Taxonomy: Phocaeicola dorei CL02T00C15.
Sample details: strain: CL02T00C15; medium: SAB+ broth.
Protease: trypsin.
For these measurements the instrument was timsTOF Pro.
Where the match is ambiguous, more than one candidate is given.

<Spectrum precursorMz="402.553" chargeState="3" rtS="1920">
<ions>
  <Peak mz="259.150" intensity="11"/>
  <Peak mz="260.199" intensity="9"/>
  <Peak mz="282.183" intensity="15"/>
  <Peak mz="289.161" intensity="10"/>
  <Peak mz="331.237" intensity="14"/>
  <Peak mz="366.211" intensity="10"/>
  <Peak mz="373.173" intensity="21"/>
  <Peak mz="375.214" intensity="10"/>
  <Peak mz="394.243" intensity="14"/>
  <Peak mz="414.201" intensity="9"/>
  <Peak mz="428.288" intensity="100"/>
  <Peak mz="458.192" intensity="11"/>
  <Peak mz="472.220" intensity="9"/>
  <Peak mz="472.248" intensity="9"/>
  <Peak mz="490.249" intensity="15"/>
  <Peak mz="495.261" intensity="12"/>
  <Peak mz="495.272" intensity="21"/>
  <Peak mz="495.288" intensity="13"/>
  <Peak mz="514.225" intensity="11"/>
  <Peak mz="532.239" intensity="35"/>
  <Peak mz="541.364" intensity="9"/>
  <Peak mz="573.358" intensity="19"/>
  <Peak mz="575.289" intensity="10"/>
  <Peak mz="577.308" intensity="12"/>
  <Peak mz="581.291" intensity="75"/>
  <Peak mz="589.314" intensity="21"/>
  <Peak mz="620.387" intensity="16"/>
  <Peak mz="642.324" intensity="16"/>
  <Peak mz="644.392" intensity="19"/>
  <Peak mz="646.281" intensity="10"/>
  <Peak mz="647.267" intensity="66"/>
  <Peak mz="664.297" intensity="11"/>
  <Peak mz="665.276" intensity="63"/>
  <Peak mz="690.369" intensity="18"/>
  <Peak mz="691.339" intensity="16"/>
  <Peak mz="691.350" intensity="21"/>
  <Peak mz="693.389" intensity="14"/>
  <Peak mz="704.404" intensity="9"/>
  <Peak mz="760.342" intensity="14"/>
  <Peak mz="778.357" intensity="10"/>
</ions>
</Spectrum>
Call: EYKEDIPALK
Estimated confidence: fairly confident
PTMs: none
Intensity explained: 44%
Neutral mass: 1204.637 Da
Order not fixed by the main ion series: E1-D5, L9-K10
Peak labels:
mz,ion
260.199,y2+ +LK
331.237,y3+ +A
428.288,y4+ +P
541.364,y5+ +I
665.276,b5+
778.357,b6+ +I
532.239,b4-H2O+
647.267,b5-H2O+
760.342,b6-H2O+
282.183,internal IPA
373.173,internal KED